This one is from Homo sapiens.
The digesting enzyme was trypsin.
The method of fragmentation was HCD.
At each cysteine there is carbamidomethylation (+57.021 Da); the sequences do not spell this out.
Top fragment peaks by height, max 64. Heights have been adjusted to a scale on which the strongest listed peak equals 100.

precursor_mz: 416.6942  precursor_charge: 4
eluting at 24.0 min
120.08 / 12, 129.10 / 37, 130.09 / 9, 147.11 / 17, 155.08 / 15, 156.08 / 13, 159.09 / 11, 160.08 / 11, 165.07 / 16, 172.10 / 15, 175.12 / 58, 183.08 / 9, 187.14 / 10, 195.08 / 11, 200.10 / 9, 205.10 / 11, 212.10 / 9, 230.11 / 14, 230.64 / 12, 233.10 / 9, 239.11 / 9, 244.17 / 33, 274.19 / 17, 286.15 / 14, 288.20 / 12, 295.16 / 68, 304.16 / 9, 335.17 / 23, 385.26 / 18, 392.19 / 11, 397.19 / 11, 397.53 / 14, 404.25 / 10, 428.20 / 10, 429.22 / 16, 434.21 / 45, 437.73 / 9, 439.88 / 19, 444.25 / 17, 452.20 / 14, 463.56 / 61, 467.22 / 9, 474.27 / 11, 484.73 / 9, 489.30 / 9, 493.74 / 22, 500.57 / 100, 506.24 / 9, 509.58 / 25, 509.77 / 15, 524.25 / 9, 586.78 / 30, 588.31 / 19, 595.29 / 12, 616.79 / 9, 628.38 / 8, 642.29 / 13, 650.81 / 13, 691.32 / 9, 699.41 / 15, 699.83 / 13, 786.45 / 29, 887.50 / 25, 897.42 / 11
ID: M(+15.99)QAQWEREERER
ID confidence: firm, 99%
PTMs: oxidation on M1 | Chemical formula: C67H106N24O24S | Share of listed intensity explained: 36% | Cleavages seen: 10 of 11 | Protein match: Scaffold attachment factor B1 (SAFB, Q15424) | Position in protein: 633-644 | Observed mass: 1662.748 Da | Order not fixed by the main ion series: R7-E8
Identified fragments:
120.08 / 12 "unassigned", 129.10 / 37 "unassigned", 130.09 / 9 "unassigned", 147.11 / 17 "unassigned", 155.08 / 15 "unassigned", 156.08 / 13 "unassigned", 159.09 / 11 "immonium W", 160.08 / 11 "unassigned", 165.07 / 16 "unassigned", 172.10 / 15 "unassigned", 175.12 / 58 "y1", 183.08 / 9 "unassigned", 187.14 / 10 "unassigned", 195.08 / 11 "unassigned", 200.10 / 9 "unassigned", 205.10 / 11 "unassigned", 212.10 / 9 "b2-CH4SO", 230.11 / 14 "unassigned", 230.64 / 12 "y3^2+", 233.10 / 9 "unassigned", 239.11 / 9 "unassigned", 244.17 / 33 "unassigned", 274.19 / 17 "unassigned", 286.15 / 14 "y2-H2O", 288.20 / 12 "unassigned", 295.16 / 68 "y4^2+", 304.16 / 9 "y2", 335.17 / 23 "y7^3+", 385.26 / 18 "unassigned", 392.19 / 11 "unassigned", 397.19 / 11 "y8^3+", 397.53 / 14 "y8^3+ isotope", 404.25 / 10 "unassigned", 428.20 / 10 "unassigned", 429.22 / 16 "y6-NH3^2+", 434.21 / 45 "unassigned", 437.73 / 9 "y6^2+", 439.88 / 19 "y9^3+", 444.25 / 17 "unassigned", 452.20 / 14 "unassigned", 463.56 / 61 "y10^3+", 467.22 / 9 "unassigned", 474.27 / 11 "unassigned", 484.73 / 9 "unassigned", 489.30 / 9 "unassigned", 493.74 / 22 "y7-NH3^2+", 500.57 / 100 "unassigned", 506.24 / 9 "y11^3+", 509.58 / 25 "unassigned", 509.77 / 15 "unassigned", 524.25 / 9 "unassigned", 586.78 / 30 "y8-NH3^2+", 588.31 / 19 "unassigned", 595.29 / 12 "y8^2+", 616.79 / 9 "unassigned", 628.38 / 8 "unassigned", 642.29 / 13 "unassigned", 650.81 / 13 "y9-NH3^2+", 691.32 / 9 "unassigned", 699.41 / 15 "unassigned", 699.83 / 13 "unassigned", 786.45 / 29 "unassigned", 887.50 / 25 "unassigned", 897.42 / 11 "unassigned"